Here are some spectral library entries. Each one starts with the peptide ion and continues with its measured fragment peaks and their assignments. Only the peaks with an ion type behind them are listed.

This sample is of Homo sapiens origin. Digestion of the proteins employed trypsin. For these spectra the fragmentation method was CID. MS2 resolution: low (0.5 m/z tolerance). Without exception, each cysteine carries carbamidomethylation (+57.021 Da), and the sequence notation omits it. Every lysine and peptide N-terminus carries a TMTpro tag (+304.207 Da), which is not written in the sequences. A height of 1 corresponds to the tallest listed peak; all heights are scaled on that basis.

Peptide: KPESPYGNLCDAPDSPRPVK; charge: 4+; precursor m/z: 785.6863
[
    (369.5;0.07) (b(1)^2)
    (451.4;0.07) (y(1))
    (482.4;0.08) (b(3)^2)
    (494.4;0.55) (y(6)^2)
    (525.8;0.08) (b(4)^2)
    (636.2;1.00) (y(9)^2)
    (656.0;0.08) (b(6)^2)
    (697.6;0.08) (y(16)^3)
    (737.6;0.11) (b(1))
    (741.7;0.11) (b(8)^2)
    (769.4;0.07) (y(18)^3)
    (773.4;0.11) (y(11)^2)
    (832.0;0.08) (b(17)^3)
    (878.2;0.09) (b(10)^2 or y(13)-H2O^2)
    (926.7;0.07) (b(11)-H2O^2)
    (935.7;0.77) (b(11)^2 or a(3))
    (971.3;0.18) (b(12)^2)
    (987.8;0.13) (y(6))
    (1045.9;0.15) (y(16)^2)
    (1077.4;0.45) (b(14)^2)
    (1202.6;0.29) (y(19)^2)
]
Certainty: 0.99

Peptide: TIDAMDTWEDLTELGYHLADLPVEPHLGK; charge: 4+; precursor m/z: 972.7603
[
    (428.4;0.45) (y(5)^2)
    (451.4;0.17) (y(1))
    (508.4;0.56) (y(2))
    (591.1;0.25) (y(8)^2)
    (621.6;0.35) (y(3))
    (634.4;0.15) (b(3))
    (647.7;0.99) (y(9)^2)
    (705.3;0.22) (y(10)^2 or b(4))
    (740.7;0.18) (y(11)^2 or y(4)-H2O)
    (758.7;0.13) (y(4))
    (797.2;0.19) (y(12)^2 or y(19)-H2O^3)
    (836.6;0.17) (b(5))
    (855.7;0.49) (y(5))
    (865.8;0.33) (y(13)^2)
    (947.3;0.17) (y(14)^2)
    (951.7;0.24) (b(6))
    (1032.4;0.16) (y(16)^2)
    (1052.7;0.25) (b(7))
    (1090.1;0.35) (b(26)^3)
    (1127.9;0.32) (b(27)^3)
    (1147.4;0.26) (y(18)^2)
    (1148.8;0.30) (b(17)^2)
    (1180.9;0.24) (y(8))
    (1196.4;0.13) (b(18)-H2O^2)
    (1205.4;0.27) (b(18)^2)
    (1241.0;0.21) (b(19)^2)
    (1298.3;1.00) (b(20)^2)
    (1355.0;0.63) (b(21)^2)
    (1453.1;0.19) (b(23)^2)
    (1482.9;0.13) (b(10))
    (1517.4;0.47) (b(24)^2)
]
Certainty: 0.99

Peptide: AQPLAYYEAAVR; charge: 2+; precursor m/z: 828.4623
[
    (348.4;0.09) (a(1))
    (376.4;0.35) (b(1))
    (416.4;0.16) (y(4))
    (476.5;0.07) (a(2))
    (504.5;0.52) (b(2))
    (708.6;0.11) (y(6))
    (714.6;0.13) (b(4))
    (785.7;0.24) (b(5))
    (871.7;0.14) (y(7))
    (942.7;0.16) (y(8))
    (948.8;0.18) (b(6))
    (1111.8;0.06) (b(7))
    (1152.8;1.00) (y(10))
    (1153.8;0.29) (y(10) 13C)
    (1240.9;0.16) (b(8))
    (1263.9;0.09) (y(11)-NH3)
    (1280.9;0.34) (y(11))
    (1281.9;0.11) (y(11) 13C)
    (1311.9;0.05) (b(9))
    (1382.9;0.06) (b(10))
    (1482.1;0.08) (b(11))
]
Certainty: 0.99

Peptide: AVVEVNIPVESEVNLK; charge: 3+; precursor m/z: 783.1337
[
    (401.9;0.08) (b(5)^2)
    (451.4;0.42) (y(1))
    (452.4;0.08) (y(1) 13C)
    (459.0;0.10) (b(6)^2)
    (515.5;0.17) (b(7)^2)
    (564.5;0.13) (y(2))
    (565.5;0.03) (y(2) 13C)
    (659.8;0.13) (y(9)^2)
    (678.5;0.31) (y(3))
    (679.5;0.09) (y(3) 13C)
    (703.5;0.11) (b(4))
    (704.5;0.03) (b(4) 13C)
    (760.6;0.04) (y(4)-NH3)
    (777.6;0.06) (y(4))
    (802.6;0.05) (b(5))
    (835.7;0.16) (b(13)^2)
    (892.7;0.03) (b(14)^2)
    (906.6;0.03) (y(5))
    (916.6;0.10) (b(6))
    (917.6;0.06) (b(6) 13C)
    (949.4;1.00) (b(15)^2)
    (993.7;0.04) (y(6))
    (1029.7;0.65) (b(7))
    (1030.7;0.37) (b(7) 13C)
    (1301.9;0.05) (y(9)-NH3)
    (1318.8;0.12) (y(9))
    (1319.8;0.09) (y(9) 13C)
]
Certainty: 0.99

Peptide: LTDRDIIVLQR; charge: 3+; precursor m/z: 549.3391
[
    (395.9;0.13) (b(4)^2)
    (416.3;0.11) (y(3))
    (453.4;0.39) (b(5)^2)
    (507.0;1.00) (y(8)^2)
    (515.5;0.17) (y(4))
    (543.6;0.16) (precursor-H2O^3)
    (566.5;0.18) (b(7)^2)
    (616.2;0.34) (b(8)^2)
    (628.5;0.13) (y(5))
    (634.5;0.37) (b(3))
    (672.6;0.17) (b(9)^2)
    (736.7;0.30) (b(10)^2)
    (741.6;0.24) (y(6))
]
Certainty: 0.99